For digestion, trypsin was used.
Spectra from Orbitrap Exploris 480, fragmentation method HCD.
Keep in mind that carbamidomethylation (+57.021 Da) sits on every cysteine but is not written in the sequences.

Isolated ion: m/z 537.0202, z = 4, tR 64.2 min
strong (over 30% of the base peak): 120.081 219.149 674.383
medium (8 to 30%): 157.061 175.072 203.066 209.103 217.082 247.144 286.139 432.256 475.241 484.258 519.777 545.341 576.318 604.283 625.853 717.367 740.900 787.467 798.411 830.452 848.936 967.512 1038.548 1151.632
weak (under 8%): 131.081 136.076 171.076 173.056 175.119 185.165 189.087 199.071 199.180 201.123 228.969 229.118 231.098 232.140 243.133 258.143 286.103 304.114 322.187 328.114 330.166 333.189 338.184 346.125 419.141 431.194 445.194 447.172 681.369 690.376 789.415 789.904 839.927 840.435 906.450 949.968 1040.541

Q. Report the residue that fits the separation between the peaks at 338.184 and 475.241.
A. It works out to 137.057, which fits histidine (H) (residue mass 137.059).

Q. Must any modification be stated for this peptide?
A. No reportable modification.

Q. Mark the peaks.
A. 120.08 F immonium, 219.15 a2, 830.45 y6, 717.37 y5, 203.07 internal SD, 484.26 y7(2+), 1038.55 y8, 967.51 y7, 175.07 internal SD-28, 247.14 b2, 576.32 y9(2+), 625.85 y10(2+), 519.78 y8(2+), 604.28 y4, 848.94 y14(2+), 740.90 y12(2+), 217.08 internal DT, 475.24 y3, 1151.63 y9, 798.41 y13(2+), 209.10 internal AH, 322.19 internal IAH, 690.38 y11(2+), 231.10 internal TE, 189.09 internal DT-28, 175.12 y1, 136.08 Y immonium, 199.07 internal DT-18, 681.37 y11-18(2+), 346.13 internal DTE, 330.17 internal TEV, 304.11 internal SDT, 338.18 y2, 789.90 y13-17(2+), 243.13 internal IE, 949.97 y16(2+), 906.45 y15(2+), 328.11 internal DTE-18, 419.14 internal SDTD, 840.44 y14-18(2+) M+1, 447.17 internal TDTE, 201.12 internal EV-28, 286.10 internal SDT-18, 445.19 internal DTEV, 431.19 b4-18, 229.12 internal EV, 839.93 y14-18(2+)

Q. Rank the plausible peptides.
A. FVSDTDTEVIAHLIEHYR
Confidence: confident, 99%

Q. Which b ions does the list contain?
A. b2.

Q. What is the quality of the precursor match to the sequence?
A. Calc. m/z 537.0207, error -1.0 ppm.

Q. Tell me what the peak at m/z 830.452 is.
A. It is y6 at m/z 830.452: the last 6 residues (LIEHYR), charge 1+.